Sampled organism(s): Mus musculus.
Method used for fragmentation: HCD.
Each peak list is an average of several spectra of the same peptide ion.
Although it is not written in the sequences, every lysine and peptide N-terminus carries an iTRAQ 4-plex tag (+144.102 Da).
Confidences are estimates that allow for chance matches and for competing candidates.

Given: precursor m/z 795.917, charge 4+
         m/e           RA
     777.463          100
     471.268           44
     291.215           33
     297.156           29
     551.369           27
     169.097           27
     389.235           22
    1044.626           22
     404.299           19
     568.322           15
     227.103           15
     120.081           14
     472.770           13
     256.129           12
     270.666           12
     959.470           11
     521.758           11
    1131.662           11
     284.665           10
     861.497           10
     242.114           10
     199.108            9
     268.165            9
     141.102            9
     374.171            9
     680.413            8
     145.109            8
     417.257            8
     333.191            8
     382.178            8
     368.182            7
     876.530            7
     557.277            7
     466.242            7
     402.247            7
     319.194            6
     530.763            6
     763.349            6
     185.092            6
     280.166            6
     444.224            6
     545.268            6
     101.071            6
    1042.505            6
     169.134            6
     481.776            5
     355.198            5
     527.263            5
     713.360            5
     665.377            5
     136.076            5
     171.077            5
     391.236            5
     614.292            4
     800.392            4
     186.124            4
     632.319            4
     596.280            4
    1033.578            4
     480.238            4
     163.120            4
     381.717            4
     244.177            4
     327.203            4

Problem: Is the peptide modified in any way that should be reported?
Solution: Yes, the following: phosphorylation on S4.

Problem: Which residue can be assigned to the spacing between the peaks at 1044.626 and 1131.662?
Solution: The spacing comes out at 87.036. That corresponds to serine (S), residue mass 87.032.

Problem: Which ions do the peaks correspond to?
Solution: y1+ +K = 291.215 | y2+ +L = 404.299 | y3+ +F = 551.369 | y4+ +E = 680.413 | y5+ +P = 777.463 | y5++ = 389.235 | y6+ +V = 876.530 | y8+ +PA = 1044.626 | y9+ +S = 1131.662 | y26++++ = 713.360 | b1+ +V = 244.177 | b3+ +SA = 402.247 | b6+ +S[+79.9663]PP = 763.349 | b8+ +PV = 959.470 | b4-H3PO4+ = 471.268 | b5-H3PO4+ = 568.322 | b6-H3PO4+ = 665.377 | b8-H3PO4+ = 861.497 | b9-H2O+ = 1042.505 | b10-H3PO4+ = 1033.578 | internal PA-CO = 141.102 | internal PA = 169.097 | internal SP = 185.092 | internal TP = 199.108 | internal PE = 227.103 | internal SPA = 256.129 | internal PAV = 268.165 | internal PAQ = 297.156 | internal VSPA = 355.198 | internal PEF = 374.171 | internal PPPV = 391.236 | internal PAQF = 444.224 | internal PAQFT = 545.268 | immonium Q = 101.071 | immonium F = 120.081 | whole tag = 145.109

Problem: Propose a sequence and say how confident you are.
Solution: VSAS[+79.9663]PPPVTASTPAQFTSVSPAVPEFLK 0.98